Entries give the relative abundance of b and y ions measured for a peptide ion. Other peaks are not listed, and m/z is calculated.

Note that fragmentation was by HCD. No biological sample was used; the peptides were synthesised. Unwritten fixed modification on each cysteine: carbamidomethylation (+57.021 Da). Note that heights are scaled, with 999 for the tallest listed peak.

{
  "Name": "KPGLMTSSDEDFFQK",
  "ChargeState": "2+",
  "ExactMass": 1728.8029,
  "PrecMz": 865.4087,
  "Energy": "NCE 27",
  "msms": [[147.113,295,"y1"],[226.155,420,"b2"],[275.171,347,"y2"],[396.261,195,"b4"],[422.240,373,"y3"],[527.301,105,"b5"],[569.308,642,"y4"],[581.258,216,"b11++"],[654.792,56,"b12++"],[684.335,74,"y5"],[792.356,70,"b14++"],[801.361,999,"y14++"],[813.378,282,"y6"],[917.440,368,"b9"],[928.405,63,"y7"],[1015.437,86,"y8"],[1046.482,79,"b10"],[1102.469,85,"y9"],[1161.509,720,"b11"],[1203.516,297,"y10"],[1308.578,424,"b12"],[1334.557,245,"y11"],[1455.646,348,"b13"],[1504.662,183,"y13"],[1583.705,194,"b14"],[1601.715,83,"y14"]]
}

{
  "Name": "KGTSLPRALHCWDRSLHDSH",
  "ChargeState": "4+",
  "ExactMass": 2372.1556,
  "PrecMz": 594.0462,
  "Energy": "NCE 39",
  "msms": [[156.077,999,"y1"],[186.124,37,"b2"],[243.109,386,"y2"],[358.136,91,"y3"],[370.724,10,"b7++"],[426.210,25,"y7++"],[495.195,38,"y4"],[531.314,13,"b10++"],[576.763,13,"y9++"],[629.632,18,"y15+++"],[656.778,20,"y10++"],[696.338,35,"y17+++"],[711.025,30,"b18+++"],[725.307,22,"y11++"],[730.020,23,"y18+++"],[749.028,133,"y19+++"],[851.412,18,"y7"],[883.449,14,"b15++"],[943.945,17,"y15++"]]
}

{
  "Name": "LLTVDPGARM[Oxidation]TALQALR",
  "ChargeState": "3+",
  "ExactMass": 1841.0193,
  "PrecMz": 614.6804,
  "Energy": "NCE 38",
  "msms": [[175.119,259,"y1"],[227.175,272,"b2"],[288.203,20,"y2"],[328.223,57,"b3"],[359.240,31,"y3"],[487.299,33,"y4"],[538.306,12,"y9++"],[542.318,9,"b5"],[573.824,9,"y10++"],[600.383,41,"y5"],[602.335,29,"y11++"],[650.861,999,"y12++"],[671.420,188,"y6"],[708.375,31,"y13++"],[757.909,19,"y14++"],[767.430,21,"b8"],[772.468,60,"y7"],[808.433,94,"y15++"],[864.975,18,"y16++"],[919.503,13,"y8"]]
}

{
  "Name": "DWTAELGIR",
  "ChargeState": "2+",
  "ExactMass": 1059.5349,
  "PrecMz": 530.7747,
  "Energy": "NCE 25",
  "msms": [[175.119,38,"y1"],[288.203,19,"y2"],[294.179,1,"y5++"],[302.114,478,"b2"],[329.698,8,"y6++"],[345.224,149,"y3"],[380.222,27,"y7++"],[403.161,106,"b3"],[458.309,146,"y4"],[473.261,16,"y8++"],[474.198,15,"b4"],[587.351,227,"y5"],[603.241,27,"b5"],[658.388,427,"y6"],[716.325,11,"b6"],[759.436,999,"y7"],[773.346,6,"b7"],[886.430,3,"b8"]]
}

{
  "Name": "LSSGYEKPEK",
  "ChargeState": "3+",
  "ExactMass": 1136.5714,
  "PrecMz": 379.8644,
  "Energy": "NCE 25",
  "msms": [[147.113,76,"y1"],[201.123,77,"b2"],[276.155,11,"y2"],[373.208,119,"y3"],[397.208,77,"y6++"],[425.719,238,"y7++"],[469.235,636,"y8++"],[501.303,81,"y4"],[512.751,999,"y9++"],[630.346,95,"y5"],[793.409,67,"y6"],[850.430,176,"y7"]]
}